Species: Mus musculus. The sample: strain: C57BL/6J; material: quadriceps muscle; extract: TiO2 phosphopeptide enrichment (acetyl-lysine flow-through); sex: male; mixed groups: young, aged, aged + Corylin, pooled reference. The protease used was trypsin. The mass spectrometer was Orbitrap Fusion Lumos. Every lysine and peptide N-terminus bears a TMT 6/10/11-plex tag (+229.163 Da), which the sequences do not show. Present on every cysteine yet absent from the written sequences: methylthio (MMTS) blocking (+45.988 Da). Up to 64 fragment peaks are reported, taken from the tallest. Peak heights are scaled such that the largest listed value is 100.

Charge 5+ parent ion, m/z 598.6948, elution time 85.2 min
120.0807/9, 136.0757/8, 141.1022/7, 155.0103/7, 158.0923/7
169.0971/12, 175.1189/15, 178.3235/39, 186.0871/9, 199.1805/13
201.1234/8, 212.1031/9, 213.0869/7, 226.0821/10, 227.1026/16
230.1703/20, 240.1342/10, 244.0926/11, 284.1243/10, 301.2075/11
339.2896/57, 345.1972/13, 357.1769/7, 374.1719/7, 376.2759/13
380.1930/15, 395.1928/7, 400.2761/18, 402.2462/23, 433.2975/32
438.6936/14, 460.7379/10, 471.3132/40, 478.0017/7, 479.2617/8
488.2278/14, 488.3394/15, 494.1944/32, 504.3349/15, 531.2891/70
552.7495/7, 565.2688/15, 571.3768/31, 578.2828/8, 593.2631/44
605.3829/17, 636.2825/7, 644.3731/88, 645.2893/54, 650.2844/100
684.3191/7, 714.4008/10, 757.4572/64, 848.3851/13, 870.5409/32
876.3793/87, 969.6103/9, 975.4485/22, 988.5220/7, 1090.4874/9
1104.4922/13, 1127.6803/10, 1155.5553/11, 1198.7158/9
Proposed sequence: DCVGPEVENACANPAAGTVILLENLR
Confidence: 0.99
Modified residues: only the fixed ones
Chemical formula: C122[13C]4H210N33[15N]O41S4
Monoisotopic mass: 2988.4380 Da
Intensity explained: 60%
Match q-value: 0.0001
Protein: Phosphoglycerate kinase 1 (Pgk1, P09411)
Location: 98-123
Organism: Mus musculus
Fragment ions:
175.1189,y1
402.2462,y3
531.2891,y4
644.3731,y5
757.4572,y6
870.5409,y7
969.6103,y8
1127.6803,y10
1198.7158,y11
345.1972,b1
494.1944,b2
593.2631,b3
650.2844,b4
876.3793,b6
975.4485,b7
1104.4922,b8
158.0923,y1-17
565.2688,a3
848.3851,a6
141.1022,int PA-28
169.0971,int PA
186.0871,int NA
201.1234,int TV
212.1031,int NP
226.0821,int EN-18
227.1026,int PE
240.1342,int PAA
244.0926,int EN
284.1243,int GPE
357.1769,int LEN
230.1703,intact tag